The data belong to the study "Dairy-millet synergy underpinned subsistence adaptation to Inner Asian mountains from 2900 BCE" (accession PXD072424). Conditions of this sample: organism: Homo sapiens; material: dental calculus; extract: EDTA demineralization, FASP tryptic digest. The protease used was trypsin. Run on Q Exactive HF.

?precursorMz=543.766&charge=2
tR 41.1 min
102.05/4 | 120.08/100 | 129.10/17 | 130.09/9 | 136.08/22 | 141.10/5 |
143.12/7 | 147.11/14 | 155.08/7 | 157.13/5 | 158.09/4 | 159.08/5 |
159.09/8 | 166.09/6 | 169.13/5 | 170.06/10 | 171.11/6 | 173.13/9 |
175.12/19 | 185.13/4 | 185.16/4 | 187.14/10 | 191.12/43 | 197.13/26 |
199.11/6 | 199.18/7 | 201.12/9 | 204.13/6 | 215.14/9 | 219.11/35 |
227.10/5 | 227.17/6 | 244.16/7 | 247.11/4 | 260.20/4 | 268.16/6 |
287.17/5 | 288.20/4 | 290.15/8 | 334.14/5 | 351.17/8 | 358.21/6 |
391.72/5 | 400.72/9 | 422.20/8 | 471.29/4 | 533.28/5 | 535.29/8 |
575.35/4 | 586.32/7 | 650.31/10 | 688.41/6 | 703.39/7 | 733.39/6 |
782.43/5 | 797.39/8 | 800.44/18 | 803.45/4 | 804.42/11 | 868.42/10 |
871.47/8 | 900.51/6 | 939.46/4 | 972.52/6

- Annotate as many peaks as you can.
  147.11 is y1+, 204.13 is y2+, 351.17 is y3+, 422.20 is y4+, 535.29 is y5+, 650.31 is y6+, 797.39 is y7+, 868.42 is y8+, 939.46 is y9+, 219.11 is b2+, 290.15 is b3+, 129.10 is y1-H2O+, 130.09 is y1-NH3+, 287.17 is y3-CH4SO+, 334.14 is y3-NH3+, 471.29 is y5-CH4SO+, 586.32 is y6-CH4SO+, 733.39 is y7-CH4SO+, 804.42 is y8-CH4SO+, 191.12 is a2+, 157.13 is IA-CO internal, 185.13 is IA internal, 120.08 is F immonium

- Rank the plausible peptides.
  FAAFDIAM(+15.99)GK
Confidence in the match: confident

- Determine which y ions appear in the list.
  y1, y2, y3, y4, y5, y6, y7, y8 and y9.

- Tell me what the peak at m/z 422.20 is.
  Peak m/z 422.20 -> y4+: the last 4 residues (AMGK), charge 1+.

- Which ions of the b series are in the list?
  b2 and b3.